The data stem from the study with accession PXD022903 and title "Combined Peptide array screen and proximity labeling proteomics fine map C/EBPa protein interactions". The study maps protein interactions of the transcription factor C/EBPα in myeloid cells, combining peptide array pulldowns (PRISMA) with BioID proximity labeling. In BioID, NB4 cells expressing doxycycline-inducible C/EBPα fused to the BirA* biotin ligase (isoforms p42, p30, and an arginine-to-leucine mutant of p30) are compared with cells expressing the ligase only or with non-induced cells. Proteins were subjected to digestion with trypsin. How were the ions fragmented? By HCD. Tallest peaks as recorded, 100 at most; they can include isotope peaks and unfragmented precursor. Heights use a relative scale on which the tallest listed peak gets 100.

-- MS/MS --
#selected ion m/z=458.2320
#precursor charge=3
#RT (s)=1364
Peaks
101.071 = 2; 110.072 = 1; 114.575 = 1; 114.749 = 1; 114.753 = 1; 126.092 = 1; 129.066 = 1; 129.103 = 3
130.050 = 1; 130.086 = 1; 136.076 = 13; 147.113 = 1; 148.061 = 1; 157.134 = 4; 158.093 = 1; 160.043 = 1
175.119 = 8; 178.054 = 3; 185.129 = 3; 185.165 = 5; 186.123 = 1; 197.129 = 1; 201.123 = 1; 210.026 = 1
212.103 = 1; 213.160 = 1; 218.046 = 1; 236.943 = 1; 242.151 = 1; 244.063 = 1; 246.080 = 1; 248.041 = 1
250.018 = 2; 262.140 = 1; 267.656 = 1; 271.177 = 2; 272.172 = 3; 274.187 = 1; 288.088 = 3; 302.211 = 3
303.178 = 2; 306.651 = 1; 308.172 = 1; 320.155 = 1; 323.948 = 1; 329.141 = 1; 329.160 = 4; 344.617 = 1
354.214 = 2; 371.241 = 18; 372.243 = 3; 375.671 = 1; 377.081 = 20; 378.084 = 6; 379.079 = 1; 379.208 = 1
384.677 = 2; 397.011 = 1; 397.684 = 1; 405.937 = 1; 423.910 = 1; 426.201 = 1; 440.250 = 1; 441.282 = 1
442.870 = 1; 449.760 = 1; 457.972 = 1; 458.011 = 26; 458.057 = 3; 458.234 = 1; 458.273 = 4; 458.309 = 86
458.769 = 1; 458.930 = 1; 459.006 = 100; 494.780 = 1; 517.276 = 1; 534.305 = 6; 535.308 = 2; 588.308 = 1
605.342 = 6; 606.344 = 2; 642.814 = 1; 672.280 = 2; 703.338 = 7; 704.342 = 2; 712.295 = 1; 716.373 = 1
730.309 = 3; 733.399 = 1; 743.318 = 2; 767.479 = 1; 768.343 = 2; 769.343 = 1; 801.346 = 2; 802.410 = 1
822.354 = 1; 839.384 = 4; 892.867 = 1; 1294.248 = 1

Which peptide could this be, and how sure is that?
{"AGLHC(+57.02)TQAYPVR": "99%"}

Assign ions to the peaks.
- 175.119: y1+
- 274.187: y2+
- 371.241: y3+
- 186.123: y3++
- 534.305: y4+
- 267.656: y4++
- 605.342: y5+
- 303.178: y5++
- 733.399: y6+
- 129.066: b2+
- 242.151: b3+
- 379.208: b4+
- 768.343: b7+
- 384.677: b7++
- 839.384: b8+
- 158.093: y1-NH3+
- 354.214: y3-NH3+
- 517.276: y4-NH3+
- 588.308: y5-NH3+
- 716.373: y6-NH3+
- 642.814: y11-NH3++
- 375.671: b7-H2O++
- 822.354: b8-NH3+
- 101.071: a2+
- 458.234: p+++
- 197.129: PV internal
- 308.172: GLH internal
- 110.072: Imm-H
- 136.076: Imm-Y
- 372.243: y3+ iso1
- 535.308: y4+ iso1
- 606.344: y5+ iso1
- 769.343: b7+ iso1

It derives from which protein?
Mastermind-like protein 1 (MAML1, Q92585), residues 953 to 964.